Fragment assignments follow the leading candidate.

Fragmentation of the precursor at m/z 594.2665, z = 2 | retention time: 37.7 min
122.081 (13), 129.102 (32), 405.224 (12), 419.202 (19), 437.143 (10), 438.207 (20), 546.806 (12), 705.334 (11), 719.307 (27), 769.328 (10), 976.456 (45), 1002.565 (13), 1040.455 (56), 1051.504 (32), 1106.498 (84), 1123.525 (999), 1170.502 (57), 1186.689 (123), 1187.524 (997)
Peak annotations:
- y3-CH4SO, 405.224
- b3, 419.202
- b7++, 438.207
- y6-CH4SO, 705.334
- b6, 719.307
- y6, 769.328
- p, 1187.524
Ranking: {"RFDNADRM[+15.9949]F": "90%"}
Mods: oxidation on M8; Monoisotopic mass: 1186.5189 Da; Intensity explained: 43%; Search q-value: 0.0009; Taxon: Homo sapiens

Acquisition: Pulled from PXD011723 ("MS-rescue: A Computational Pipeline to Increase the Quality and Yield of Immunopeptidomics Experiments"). The sample was prepared from Homo sapiens. Enzyme field: none; sample not digested. Spectra were acquired on Orbitrap Fusion Lumos.